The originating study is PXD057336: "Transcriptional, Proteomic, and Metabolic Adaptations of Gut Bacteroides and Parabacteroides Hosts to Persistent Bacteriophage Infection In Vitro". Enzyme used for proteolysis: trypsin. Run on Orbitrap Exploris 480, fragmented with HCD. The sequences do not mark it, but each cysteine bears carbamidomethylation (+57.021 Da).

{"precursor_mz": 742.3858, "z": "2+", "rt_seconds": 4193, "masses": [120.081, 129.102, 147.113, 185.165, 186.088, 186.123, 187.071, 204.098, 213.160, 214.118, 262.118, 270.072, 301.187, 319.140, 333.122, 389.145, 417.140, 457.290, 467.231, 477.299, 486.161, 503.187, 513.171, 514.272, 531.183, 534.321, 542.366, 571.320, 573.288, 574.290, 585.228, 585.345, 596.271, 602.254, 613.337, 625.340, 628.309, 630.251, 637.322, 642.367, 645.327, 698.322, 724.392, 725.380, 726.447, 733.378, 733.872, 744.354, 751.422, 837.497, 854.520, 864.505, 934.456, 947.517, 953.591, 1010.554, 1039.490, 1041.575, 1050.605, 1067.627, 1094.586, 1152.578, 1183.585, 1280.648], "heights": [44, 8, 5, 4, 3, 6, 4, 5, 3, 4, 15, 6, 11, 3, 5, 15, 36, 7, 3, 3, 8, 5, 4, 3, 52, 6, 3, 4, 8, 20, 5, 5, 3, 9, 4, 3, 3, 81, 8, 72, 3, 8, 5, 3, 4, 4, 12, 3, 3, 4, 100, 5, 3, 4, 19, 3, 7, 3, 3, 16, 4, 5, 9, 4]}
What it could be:
  DN[-17.0265]GFNVIVGQRPGK (70%)
Annotated peaks: 120.08 immonium F | 129.10 y1-H2O+ | 147.11 y1+ | 185.17 int. VI-CO | 186.09 int. GQ | 186.12 y2-H2O+ | 213.16 int. VI | 214.12 int. NV | 262.12 int. FN | 270.07 b3+ | 301.19 y3+ | 319.14 int. GFN | 389.15 a4+ | 417.14 b4+ | 457.29 y4+ | 477.30 y9++ | 503.19 a5+ | 513.17 b5-H2O+ | 531.18 b5+ | 534.32 y10++ | 585.35 y5+ | 602.25 a6+ | 625.34 y6-NH3+ | 630.25 b6+ | 642.37 y6+ | 733.38 prec-H2O++ | 733.87 prec-NH3++ | 837.50 y8-NH3+ | 854.52 y8+ | 953.59 y9+ | 1050.61 y10-NH3+ | 1067.63 y10+ | 1183.59 b11+ | 1280.65 b12+